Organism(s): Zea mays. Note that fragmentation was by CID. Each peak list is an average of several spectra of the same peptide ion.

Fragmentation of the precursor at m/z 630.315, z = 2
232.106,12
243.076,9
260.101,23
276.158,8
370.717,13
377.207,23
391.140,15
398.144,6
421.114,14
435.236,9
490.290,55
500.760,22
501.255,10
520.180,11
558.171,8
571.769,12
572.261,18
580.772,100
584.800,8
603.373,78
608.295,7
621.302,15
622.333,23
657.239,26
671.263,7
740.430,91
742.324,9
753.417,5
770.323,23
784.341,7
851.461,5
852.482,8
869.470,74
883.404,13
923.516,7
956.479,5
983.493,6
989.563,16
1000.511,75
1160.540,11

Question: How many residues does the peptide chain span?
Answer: Residues: 10.

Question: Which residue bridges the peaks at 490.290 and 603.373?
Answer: A residue mass of 113.084, that of leucine or isoleucine (L/I), matches the observed gap of 113.083.

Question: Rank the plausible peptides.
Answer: VC[Carbamidomethyl]MEHLLTTR 99%

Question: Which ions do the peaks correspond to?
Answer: 580.77 = y9^2+; 740.43 = y6; 603.37 = y5; 1000.51 = y8; 869.47 = y7; 490.29 = y4; 657.24 = b5; 770.32 = b6; 377.21 = y3; 260.10 = b2; 500.76 = y8^2+; 572.26 = y9-NH3^2+; 391.14 = b3; 621.30 = precursor-H2O^2+; 421.11 = internal C[Carbamidomethyl]ME; 370.72 = y6^2+; 883.40 = b7; 571.77 = y9-H2O^2+; 232.11 = a2; 1160.54 = y9; 520.18 = b4; 501.26 = y8^2+ isotope; 742.32 = a6; 435.24 = y7^2+; 558.17 = internal C[Carbamidomethyl]MEH; 276.16 = y2; 398.14 = internal MEH; 983.49 = y8-NH3; 851.46 = y7-H2O

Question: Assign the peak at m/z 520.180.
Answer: m/z: 520.180 | Ion: b4 | Description: the first 4 residues (VCME), charge 1+

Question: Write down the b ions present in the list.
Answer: b2, b3, b4, b5, b6 and b7.

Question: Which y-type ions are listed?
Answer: y2, y3, y4, y5, y6, y7, y8 and y9.

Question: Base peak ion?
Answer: That peak, m/z 580.772, is y9^2+: the last 9 residues (CMEHLLTTR), charge 2+.